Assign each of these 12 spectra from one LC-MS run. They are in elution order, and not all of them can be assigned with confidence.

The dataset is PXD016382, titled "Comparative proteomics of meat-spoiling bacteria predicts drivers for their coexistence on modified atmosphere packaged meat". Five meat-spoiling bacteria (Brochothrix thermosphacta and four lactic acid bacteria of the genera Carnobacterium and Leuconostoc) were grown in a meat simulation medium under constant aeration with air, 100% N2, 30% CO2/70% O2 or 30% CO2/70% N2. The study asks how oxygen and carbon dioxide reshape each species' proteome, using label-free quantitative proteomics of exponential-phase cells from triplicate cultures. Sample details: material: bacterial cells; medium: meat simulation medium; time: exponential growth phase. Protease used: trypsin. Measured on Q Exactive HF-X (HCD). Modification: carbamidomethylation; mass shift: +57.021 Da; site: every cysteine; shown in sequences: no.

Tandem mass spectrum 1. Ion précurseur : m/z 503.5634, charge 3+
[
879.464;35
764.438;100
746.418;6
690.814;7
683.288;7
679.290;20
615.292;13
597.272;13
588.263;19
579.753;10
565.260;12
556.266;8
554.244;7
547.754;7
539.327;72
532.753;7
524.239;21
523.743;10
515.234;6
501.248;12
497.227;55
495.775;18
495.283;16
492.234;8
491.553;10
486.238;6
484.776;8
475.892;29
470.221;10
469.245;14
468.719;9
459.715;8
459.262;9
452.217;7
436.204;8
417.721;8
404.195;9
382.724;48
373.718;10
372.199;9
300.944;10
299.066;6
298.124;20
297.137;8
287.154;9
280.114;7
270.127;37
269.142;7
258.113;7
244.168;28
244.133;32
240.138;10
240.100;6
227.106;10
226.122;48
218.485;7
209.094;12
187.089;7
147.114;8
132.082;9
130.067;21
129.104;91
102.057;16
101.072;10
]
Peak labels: 436.20 (y(3) +M(ox)NR); 679.29 (y(5) +NE); 404.20 (y(6)²⁺ +K); 468.72 (y(7)²⁺ +E); 532.75 (y(8)²⁺ +Q); 597.27 (y(9)²⁺ +E); 501.25 (y(4)-CH4SO); 615.29 (y(5)-CH4SO); 372.20 (y(6)-CH4SO²⁺); 459.72 (y(7)-H2O²⁺); 523.74 (y(8)-H2O²⁺); 524.24 (y(8)-NH3²⁺); 588.26 (y(9)-H2O²⁺); 297.14 (b(2)-H2O); 298.12 (b(2)-NH3); 554.24 (b(4)-H2O); 683.29 (b(5)-H2O); 101.07 (a(1)); 287.15 (a(2)); 497.23 (p-H2O³⁺); 102.06 (imm(E))
Top candidate: QWEQEKNEM(ox)NR as its M+1 isotope [0.99]
Calculated monoisotopic mass: 1506.6521 Da; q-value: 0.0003; Measured neutral mass: 1507.668 Da (M+1 peak)

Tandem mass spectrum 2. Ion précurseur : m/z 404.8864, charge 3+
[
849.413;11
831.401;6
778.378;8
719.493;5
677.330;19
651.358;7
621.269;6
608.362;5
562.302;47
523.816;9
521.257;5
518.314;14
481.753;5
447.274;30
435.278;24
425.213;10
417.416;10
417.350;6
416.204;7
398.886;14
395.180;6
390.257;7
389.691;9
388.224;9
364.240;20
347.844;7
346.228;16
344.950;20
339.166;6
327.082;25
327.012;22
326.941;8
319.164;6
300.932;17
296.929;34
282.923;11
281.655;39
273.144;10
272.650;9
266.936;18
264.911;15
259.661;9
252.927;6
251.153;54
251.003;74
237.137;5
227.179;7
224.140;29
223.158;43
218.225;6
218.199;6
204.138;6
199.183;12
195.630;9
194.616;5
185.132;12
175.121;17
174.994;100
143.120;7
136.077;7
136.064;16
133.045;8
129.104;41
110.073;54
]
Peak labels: 175.12 (y(1) +R); 390.26 (y(3) +SK); 195.63 (y(3)²⁺); 447.27 (y(4) +G); 224.14 (y(4)²⁺); 562.30 (y(5) +N(deam)); 281.66 (y(5)²⁺); 677.33 (y(6) +D); 339.17 (y(6)²⁺); 778.38 (y(7) +T); 389.69 (y(7)²⁺); 849.41 (y(8) +A); 425.21 (y(8)²⁺); 481.75 (y(9)²⁺ +I); 251.15 (b(2) +HL); 364.24 (b(3) +I); 435.28 (b(4) +A); 651.36 (b(6) +TD); 272.65 (y(5)-H2O²⁺); 273.14 (y(5)-NH3²⁺); 831.40 (y(8)-H2O); 416.20 (y(8)-H2O²⁺); 346.23 (b(3)-H2O); 518.31 (b(5)-H2O); 259.66 (b(5)-H2O²⁺); 223.16 (a(2)); 398.89 (p-H2O³⁺); 185.13 (IA internal); 199.18 (LI-CO internal); 227.18 (LI internal); 110.07 (imm(H))
Top candidate: HLIATDN(deam)GSKR [0.99]
Calculated monoisotopic mass: 1211.6258 Da; Error: +9.5 ppm; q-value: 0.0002; Measured neutral mass: 1211.637 Da

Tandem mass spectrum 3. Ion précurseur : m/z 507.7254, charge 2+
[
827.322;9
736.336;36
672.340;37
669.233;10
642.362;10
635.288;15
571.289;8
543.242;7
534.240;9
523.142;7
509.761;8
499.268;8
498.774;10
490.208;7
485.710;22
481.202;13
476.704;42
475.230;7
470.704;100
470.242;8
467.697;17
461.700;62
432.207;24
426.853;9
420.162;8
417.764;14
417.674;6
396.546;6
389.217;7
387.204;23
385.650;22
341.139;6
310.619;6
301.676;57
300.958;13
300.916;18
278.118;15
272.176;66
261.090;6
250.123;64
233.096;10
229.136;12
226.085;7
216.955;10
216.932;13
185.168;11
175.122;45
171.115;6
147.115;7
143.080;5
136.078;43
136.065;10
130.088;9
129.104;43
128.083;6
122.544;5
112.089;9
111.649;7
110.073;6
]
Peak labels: 175.12 (y(1) +R); 387.20 (y(3) +PD); 534.24 (y(4) +M(ox)); 635.29 (y(5) +T); 736.34 (y(6) +T); 278.12 (b(2) +NY); 470.24 (y(4)-CH4SO); 571.29 (y(5)-CH4SO); 672.34 (y(6)-CH4SO); 261.09 (b(2)-NH3); 250.12 (a(2)); 475.23 (p-CH4SO²⁺); 112.09 (imm(R-NH3)); 136.08 (imm(Y))
Top candidate: NYTTM(ox)PDR as its M+1 isotope [0.90]
Calculated monoisotopic mass: 1012.4284 Da; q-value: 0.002; Measured neutral mass: 1013.436 Da (M+1 peak)

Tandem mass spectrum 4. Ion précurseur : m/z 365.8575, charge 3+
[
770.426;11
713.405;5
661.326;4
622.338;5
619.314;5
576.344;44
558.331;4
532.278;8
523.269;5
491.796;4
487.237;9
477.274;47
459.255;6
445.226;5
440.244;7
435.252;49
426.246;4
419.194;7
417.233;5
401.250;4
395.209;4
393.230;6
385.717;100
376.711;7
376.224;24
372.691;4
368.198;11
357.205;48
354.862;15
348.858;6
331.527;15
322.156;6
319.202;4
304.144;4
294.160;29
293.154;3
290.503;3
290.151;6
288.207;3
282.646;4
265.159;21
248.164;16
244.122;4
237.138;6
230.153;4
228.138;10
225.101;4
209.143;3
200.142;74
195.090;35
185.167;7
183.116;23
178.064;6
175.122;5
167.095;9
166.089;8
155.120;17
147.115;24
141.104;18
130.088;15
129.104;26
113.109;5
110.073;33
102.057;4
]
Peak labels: 175.12 (y(1) +R); 290.15 (y(2) +D); 419.19 (y(3) +E); 532.28 (y(4) +L); 661.33 (y(5) +E); 322.16 (b(3) +PSH); 282.65 (b(5)²⁺ +LE); 304.14 (b(3)-H2O); 417.23 (b(4)-H2O); 294.16 (a(3)); 102.06 (imm(E)); 110.07 (imm(H))
Top candidate: PSHLELEDR [0.80]
Measured neutral mass: 1094.551 Da

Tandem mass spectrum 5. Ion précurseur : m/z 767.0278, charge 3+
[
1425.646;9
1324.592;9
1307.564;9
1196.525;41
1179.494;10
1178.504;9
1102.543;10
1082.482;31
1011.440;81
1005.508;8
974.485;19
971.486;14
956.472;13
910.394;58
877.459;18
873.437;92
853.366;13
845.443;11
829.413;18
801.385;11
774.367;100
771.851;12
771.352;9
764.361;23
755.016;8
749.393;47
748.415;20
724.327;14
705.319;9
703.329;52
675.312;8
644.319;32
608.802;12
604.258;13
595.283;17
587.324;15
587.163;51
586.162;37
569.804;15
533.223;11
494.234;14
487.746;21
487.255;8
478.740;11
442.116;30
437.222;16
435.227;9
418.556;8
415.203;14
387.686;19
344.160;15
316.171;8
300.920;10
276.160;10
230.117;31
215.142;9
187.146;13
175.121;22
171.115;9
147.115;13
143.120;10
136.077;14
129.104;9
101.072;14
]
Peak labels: 147.12 (y(1) +K); 276.16 (y(2) +E); 494.23 (y(4) +SM); 595.28 (y(5) +T); 724.33 (y(6) +E); 853.37 (y(7) +E); 910.39 (y(8) +G); 1011.44 (y(9) +T); 1082.48 (y(10) +A); 1196.53 (y(11) +N); 1324.59 (y(12) +Q); 1425.65 (y(13) +T); 533.22 (b(4)); 604.26 (b(5) +A); 703.33 (b(6) +V); 774.37 (b(7) +A); 387.69 (b(7)²⁺); 873.44 (b(8) +V); 437.22 (b(8)²⁺); 974.49 (b(9) +T); 487.75 (b(9)²⁺); 1102.54 (b(10) +Q); 608.80 (b(11)²⁺ +N); 644.32 (b(12)²⁺ +A); 129.10 (y(1)-H2O); 1178.50 (y(11)-H2O); 1179.49 (y(11)-NH3); 1307.56 (y(12)-NH3); 956.47 (b(9)-H2O); 478.74 (b(9)-H2O²⁺); 845.44 (a(8)); 143.12 (AV-CO internal); 171.12 (AV internal); 230.12 (TQ internal); 344.16 (TQN internal); 101.07 (imm(Q))
Top candidate: TRCDAVAVTQNATGEETSMEK as its M+1 isotope [0.99]
Calculated monoisotopic mass: 2297.0264 Da; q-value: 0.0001; Measured neutral mass: 2298.062 Da (M+1 peak)

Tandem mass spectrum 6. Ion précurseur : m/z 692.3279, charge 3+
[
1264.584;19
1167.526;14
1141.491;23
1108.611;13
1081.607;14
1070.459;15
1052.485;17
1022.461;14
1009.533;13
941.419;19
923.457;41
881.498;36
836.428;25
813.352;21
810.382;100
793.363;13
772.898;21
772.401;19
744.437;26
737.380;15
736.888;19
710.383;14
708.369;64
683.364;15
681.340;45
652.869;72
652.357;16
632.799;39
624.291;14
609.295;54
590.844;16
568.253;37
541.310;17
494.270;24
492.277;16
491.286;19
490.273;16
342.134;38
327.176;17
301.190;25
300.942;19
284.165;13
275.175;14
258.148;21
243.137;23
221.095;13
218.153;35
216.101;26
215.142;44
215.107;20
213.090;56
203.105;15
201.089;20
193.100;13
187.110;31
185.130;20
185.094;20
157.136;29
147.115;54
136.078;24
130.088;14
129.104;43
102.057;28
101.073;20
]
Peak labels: 147.12 (y(1) +K); 218.15 (y(2) +A); 494.27 (y(4) +FE); 609.30 (y(5) +D); 708.37 (y(6) +V); 836.43 (y(7) +Q); 923.46 (y(8) +S); 1052.49 (y(9) +E); 1167.53 (y(10) +D); 1264.58 (y(11) +P); 632.80 (y(11)²⁺); 216.10 (b(2) +TN); 568.25 (b(5) +SHQ); 681.34 (b(6) +I); 810.38 (b(7) +E); 1022.46 (b(9) +PD); 129.10 (y(1)-H2O); 130.09 (y(1)-NH3); 624.29 (y(11)-NH3²⁺); 793.36 (b(7)-NH3); 342.13 (EPD internal); 101.07 (imm(Q)); 102.06 (imm(E))
Top candidate: TNSHQIEPDESQVDFEAK as its M+1 isotope [0.99]
Calculated monoisotopic mass: 2072.9287 Da; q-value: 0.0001; Measured neutral mass: 2073.962 Da (M+1 peak)

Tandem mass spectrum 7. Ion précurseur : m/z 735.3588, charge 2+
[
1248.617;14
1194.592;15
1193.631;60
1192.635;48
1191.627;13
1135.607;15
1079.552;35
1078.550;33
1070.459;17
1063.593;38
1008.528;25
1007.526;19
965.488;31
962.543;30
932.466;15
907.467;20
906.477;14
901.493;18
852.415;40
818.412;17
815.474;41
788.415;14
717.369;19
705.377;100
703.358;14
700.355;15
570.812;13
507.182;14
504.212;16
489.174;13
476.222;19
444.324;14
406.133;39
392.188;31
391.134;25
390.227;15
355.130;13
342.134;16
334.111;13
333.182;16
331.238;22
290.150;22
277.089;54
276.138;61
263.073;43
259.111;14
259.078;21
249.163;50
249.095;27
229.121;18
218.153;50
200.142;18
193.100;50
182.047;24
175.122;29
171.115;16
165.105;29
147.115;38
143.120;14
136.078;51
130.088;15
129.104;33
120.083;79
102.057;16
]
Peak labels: 147.12 (y(1) +K); 218.15 (y(2) +A); 331.24 (y(3) +I); 1079.55 (y(9)); 129.10 (y(1)-H2O); 130.09 (y(1)-NH3); 200.14 (y(2)-H2O); 504.21 (b(8)-NH3²⁺); 703.36 (p-CH4SO²⁺); 102.06 (imm(E)); 120.08 (imm(F))
Top candidate: KDM(ox)FNN(deam)KEDIAK [0.20] or KDM(ox)FN(deam)NKEDIAK [0.15]
Too few site-determining ions to place the modification firmly.
Measured neutral mass: 1468.703 Da

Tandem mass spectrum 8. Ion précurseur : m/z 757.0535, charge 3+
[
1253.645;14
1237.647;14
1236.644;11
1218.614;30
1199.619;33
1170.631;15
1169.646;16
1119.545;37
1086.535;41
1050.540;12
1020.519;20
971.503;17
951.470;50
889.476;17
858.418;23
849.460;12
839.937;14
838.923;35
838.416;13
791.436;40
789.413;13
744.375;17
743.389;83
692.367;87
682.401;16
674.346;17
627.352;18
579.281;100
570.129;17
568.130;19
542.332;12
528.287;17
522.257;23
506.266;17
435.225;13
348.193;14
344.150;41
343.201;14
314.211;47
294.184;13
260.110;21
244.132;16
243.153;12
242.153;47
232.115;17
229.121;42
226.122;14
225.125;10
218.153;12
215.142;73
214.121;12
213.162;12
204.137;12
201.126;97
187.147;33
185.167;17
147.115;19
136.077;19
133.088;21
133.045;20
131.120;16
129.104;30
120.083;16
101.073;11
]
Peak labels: 147.12 (y(1) +K); 204.14 (y(2) +G); 348.19 (y(4) +GS); 435.23 (y(5) +S); 522.26 (y(6) +S); 579.28 (y(7) +G); 692.37 (y(8) +I); 791.44 (y(9) +V); 951.47 (y(10) +C); 1050.54 (y(11) +V); 789.41 (y(16)²⁺); 889.48 (y(18)²⁺ +TV); 1020.52 (y(20)²⁺ +DF); 229.12 (b(2) +DI); 344.15 (b(3) +D); 1119.55 (b(10)); 1218.61 (b(11) +V); 129.10 (y(1)-H2O); 201.13 (a(2)); 185.17 (VI-CO internal); 213.16 (VI internal); 214.12 (VN internal); 232.12 (VC-CO internal); 260.11 (VC internal); 120.08 (imm(F)); 133.05 (imm(C(cam)))
Top candidate: DIDFTVNKGEVVCVIGSSGSGK as its M+1 isotope [0.99]
Calculated monoisotopic mass: 2267.1104 Da; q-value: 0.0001; Measured neutral mass: 2268.139 Da (M+1 peak)

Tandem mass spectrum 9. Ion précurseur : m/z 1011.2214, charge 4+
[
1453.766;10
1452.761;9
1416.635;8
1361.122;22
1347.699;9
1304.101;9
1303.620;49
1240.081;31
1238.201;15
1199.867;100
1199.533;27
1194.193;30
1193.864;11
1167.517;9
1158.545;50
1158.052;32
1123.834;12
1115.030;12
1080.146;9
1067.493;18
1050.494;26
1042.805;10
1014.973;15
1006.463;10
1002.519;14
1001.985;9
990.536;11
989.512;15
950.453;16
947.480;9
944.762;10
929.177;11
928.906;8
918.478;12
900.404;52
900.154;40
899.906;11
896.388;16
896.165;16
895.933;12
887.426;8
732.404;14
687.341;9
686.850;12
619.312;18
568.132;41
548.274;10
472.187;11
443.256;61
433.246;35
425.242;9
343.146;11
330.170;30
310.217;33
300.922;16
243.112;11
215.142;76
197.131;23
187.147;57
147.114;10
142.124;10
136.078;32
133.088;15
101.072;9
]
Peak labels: 147.11 (y(1) +K); 433.25 (y(4) +TNA); 548.27 (y(5) +D); 619.31 (y(6) +A); 732.40 (y(7) +I); 918.48 (y(8) +W); 989.51 (y(9) +A); 950.45 (y(16)²⁺); 1014.97 (y(17)²⁺ +E); 1050.49 (y(18)²⁺ +A); 1304.10 (y(22)²⁺); 1361.12 (y(23)²⁺ +N); 1042.81 (y(26)³⁺ +NYQ); 1123.83 (y(28)³⁺ +NE); 1167.52 (y(29)³⁺ +M); 1199.87 (y(30)³⁺ +P); 1238.20 (y(31)³⁺ +D); 928.91 (y(31)⁴⁺); 215.14 (b(2) +LT); 443.26 (b(4) +LD); 197.13 (b(2)-H2O); 310.22 (b(3)-H2O); 425.24 (b(4)-H2O); 1416.64 (b(12)-NH3); 187.15 (a(2)); 1006.46 (p-NH3⁴⁺); 243.11 (QN internal); 330.17 (TLD internal); 343.15 (PMN internal); 101.07 (imm(Q)); 136.08 (imm(Y))
Top candidate: LTLDPMNENYQNQYSQ(deam)AEQEMNRHDAWIADTNAK as its M+2 isotope [0.70] or LTLDPMNENYQNQYSQAEQEMNRHDAWIADTNAK as its M+3 isotope [0.05] or LTLDPMNENYQN(deam)QYSQAEQEMNRHDAWIADTNAK as its M+2 isotope [0.05]
Deamidation and a 13C precursor both add about 1 Da.
Measured neutral mass: 4040.856 Da (M+2 peak)

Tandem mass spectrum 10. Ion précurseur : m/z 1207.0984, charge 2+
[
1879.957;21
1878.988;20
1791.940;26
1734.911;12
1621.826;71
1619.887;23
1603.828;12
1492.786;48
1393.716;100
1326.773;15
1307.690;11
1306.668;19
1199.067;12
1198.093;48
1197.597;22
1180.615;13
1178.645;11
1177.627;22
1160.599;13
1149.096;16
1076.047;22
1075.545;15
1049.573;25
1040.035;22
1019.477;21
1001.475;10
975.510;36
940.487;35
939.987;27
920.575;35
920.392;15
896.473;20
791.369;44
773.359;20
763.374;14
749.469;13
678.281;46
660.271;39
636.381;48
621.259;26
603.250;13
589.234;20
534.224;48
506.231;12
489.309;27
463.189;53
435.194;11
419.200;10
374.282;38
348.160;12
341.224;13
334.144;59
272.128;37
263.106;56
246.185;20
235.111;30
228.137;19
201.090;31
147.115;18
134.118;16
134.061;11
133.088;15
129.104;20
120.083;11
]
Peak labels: 147.12 (y(1) +K); 246.19 (y(2) +V); 374.28 (y(3) +K); 489.31 (y(4) +D); 636.38 (y(5) +F); 749.47 (y(6) +I); 1049.57 (y(9) +EGN); 1177.63 (y(10) +Q); 1306.67 (y(11) +E); 1393.72 (y(12) +S); 1492.79 (y(13) +V); 1621.83 (y(14) +E); 1734.91 (y(15) +I); 1791.94 (y(16) +G); 896.47 (y(16)²⁺); 1878.99 (y(17) +S); 939.99 (y(17)²⁺); 975.51 (y(18)²⁺ +A); 1040.04 (y(19)²⁺ +E); 1075.55 (y(20)²⁺ +A); 263.11 (b(2) +DF); 334.14 (b(3) +A); 463.19 (b(4) +E); 534.22 (b(5) +A); 621.26 (b(6) +S); 678.28 (b(7) +G); 791.37 (b(8) +I); 1019.48 (b(10) +EV); 129.10 (y(1)-H2O); 1160.60 (y(10)-NH3); 1603.83 (y(14)-H2O); 603.25 (b(6)-H2O); 660.27 (b(7)-H2O); 773.36 (b(8)-H2O); 1001.48 (b(10)-H2O); 235.11 (a(2)); 435.19 (a(4)); 506.23 (a(5)); 763.37 (a(8)); 1197.60 (p-H2O²⁺); 1198.09 (p-NH3²⁺); 201.09 (AE internal); 228.14 (NI internal); 272.13 (AEA internal); 348.16 (FAE internal); 419.20 (FAEA internal); 120.08 (imm(F)); 940.49 (y(17)²⁺ M+1); 1076.05 (y(20)²⁺ M+1)
Top candidate: DFAEASGIEVSEQEGNIFDKVK as its M+1 isotope [0.99]
Calculated monoisotopic mass: 2411.1492 Da; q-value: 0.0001; Measured neutral mass: 2412.182 Da (M+1 peak)

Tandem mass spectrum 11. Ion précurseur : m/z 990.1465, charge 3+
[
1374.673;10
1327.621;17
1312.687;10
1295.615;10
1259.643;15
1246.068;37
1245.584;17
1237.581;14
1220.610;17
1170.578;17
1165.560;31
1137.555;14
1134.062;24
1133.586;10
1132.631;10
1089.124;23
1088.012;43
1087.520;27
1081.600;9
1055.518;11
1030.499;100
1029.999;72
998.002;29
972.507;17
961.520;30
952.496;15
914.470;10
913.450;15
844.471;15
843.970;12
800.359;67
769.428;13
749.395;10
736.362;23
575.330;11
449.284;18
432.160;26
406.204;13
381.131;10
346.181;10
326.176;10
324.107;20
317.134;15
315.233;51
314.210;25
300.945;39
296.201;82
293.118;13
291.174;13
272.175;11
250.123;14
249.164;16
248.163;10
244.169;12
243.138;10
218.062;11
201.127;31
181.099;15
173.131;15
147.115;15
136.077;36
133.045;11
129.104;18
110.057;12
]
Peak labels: 147.12 (y(1) +K); 800.36 (y(6)); 913.45 (y(7) +I); 1220.61 (y(10) +GHL); 1030.00 (y(18)²⁺); 1087.52 (y(19)²⁺ +D); 1165.56 (y(21)²⁺ +GV); 1245.58 (y(22)²⁺ +C); 201.13 (b(2) +IS); 314.21 (b(3) +L); 129.10 (y(1)-H2O); 736.36 (y(6)-CH4SO); 998.00 (y(18)-CH4SO²⁺); 1055.52 (y(19)-CH4SO²⁺); 1374.67 (y(24)-H2O²⁺); 296.20 (b(3)-H2O); 173.13 (a(2)); 317.13 (CGV internal); 381.13 (YCG internal); 432.16 (CGVD internal); 133.05 (imm(C(cam))); 136.08 (imm(Y)); 1030.50 (y(18)²⁺ M+1); 1088.01 (y(19)²⁺ M+1)
Top candidate: ISLYCGVDPTGDSMHIGHLIPFM(ox)MMK as its M+2 isotope [0.35] or ISLYCGVDPTGDSMHIGHLIPFMM(ox)MK as its M+2 isotope [0.30] or ISLYCGVDPTGDSMHIGHLIPFMMM(ox)K as its M+2 isotope [0.20]
Too few site-determining ions to place the modification firmly.
Measured neutral mass: 2967.418 Da (M+2 peak)

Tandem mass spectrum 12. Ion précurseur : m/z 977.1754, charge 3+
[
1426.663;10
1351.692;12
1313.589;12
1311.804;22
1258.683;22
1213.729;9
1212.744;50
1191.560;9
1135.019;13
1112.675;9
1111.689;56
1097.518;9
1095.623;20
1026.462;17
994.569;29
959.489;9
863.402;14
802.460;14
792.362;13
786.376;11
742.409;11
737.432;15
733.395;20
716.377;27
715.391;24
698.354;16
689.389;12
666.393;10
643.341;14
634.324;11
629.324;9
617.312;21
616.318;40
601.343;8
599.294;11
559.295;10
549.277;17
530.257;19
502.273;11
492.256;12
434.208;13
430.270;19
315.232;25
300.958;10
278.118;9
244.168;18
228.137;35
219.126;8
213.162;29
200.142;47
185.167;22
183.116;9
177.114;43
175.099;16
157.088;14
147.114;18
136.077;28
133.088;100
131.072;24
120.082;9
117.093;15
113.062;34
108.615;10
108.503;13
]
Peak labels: 147.11 (y(1) +K); 666.39 (y(6)); 737.43 (y(7) +A); 994.57 (y(10) +GSI); 1095.62 (y(11) +T); 1258.68 (y(12) +Y); 228.14 (b(2) +NL); 530.26 (b(5) +STN); 792.36 (b(7) +FD); 786.38 (b(14)²⁺); 200.14 (a(2)); 120.08 (imm(F)); 136.08 (imm(Y))
Top candidate: NLSTNFDIHVTEAEVYTGSIATAAYLK as its M+1 isotope [0.90]
Calculated monoisotopic mass: 2927.4553 Da; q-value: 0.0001; Measured neutral mass: 2928.504 Da (M+1 peak)